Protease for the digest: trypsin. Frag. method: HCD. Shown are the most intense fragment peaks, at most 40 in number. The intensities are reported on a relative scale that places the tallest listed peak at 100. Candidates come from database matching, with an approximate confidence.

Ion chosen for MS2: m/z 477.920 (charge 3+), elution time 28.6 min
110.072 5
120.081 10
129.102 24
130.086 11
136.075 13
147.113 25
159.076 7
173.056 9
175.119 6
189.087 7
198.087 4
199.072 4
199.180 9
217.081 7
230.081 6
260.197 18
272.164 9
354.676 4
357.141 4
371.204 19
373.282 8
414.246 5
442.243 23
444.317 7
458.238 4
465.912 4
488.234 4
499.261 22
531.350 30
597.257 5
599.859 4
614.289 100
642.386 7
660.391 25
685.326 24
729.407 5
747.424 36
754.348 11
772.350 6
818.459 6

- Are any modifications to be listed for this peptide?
  No, none to report.

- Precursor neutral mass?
  Computed: 1430.738 Da. Method: (m/z − 1.00728) × 3.

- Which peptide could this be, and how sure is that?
  * RDVAGDASESALLK (high)

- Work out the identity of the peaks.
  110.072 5 ?
120.081 10 ?
129.102 24 y1-H2O
130.086 11 y1-NH3
136.075 13 ?
147.113 25 y1
159.076 7 int(AS)
173.056 9 int(GD)
175.119 6 ?
189.087 7 int(SE-CO)
198.087 4 ?
199.072 4 int(SE-H2O)
199.180 9 ?
217.081 7 int(SE)
230.081 6 ?
260.197 18 y2
272.164 9 ?
354.676 4 ?
357.141 4 ?
371.204 19 b3
373.282 8 y3
414.246 5 a4
442.243 23 b4
444.317 7 y4
458.238 4 y9-H2O++
465.912 4 ?
488.234 4 ?
499.261 22 b5
531.350 30 y5
597.257 5 b6-NH3
599.859 4 ?
614.289 100 b6
642.386 7 y6-H2O
660.391 25 y6
685.326 24 b7
729.407 5 y7-H2O
747.424 36 y7
754.348 11 b8-H2O
772.350 6 b8
818.459 6 y8

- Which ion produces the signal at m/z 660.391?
  The signal at m/z 660.391 corresponds to y6, namely the last 6 residues (ESALLK), charge 1+.

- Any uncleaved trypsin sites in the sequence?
  No cut occurred after R1, so the count is 1.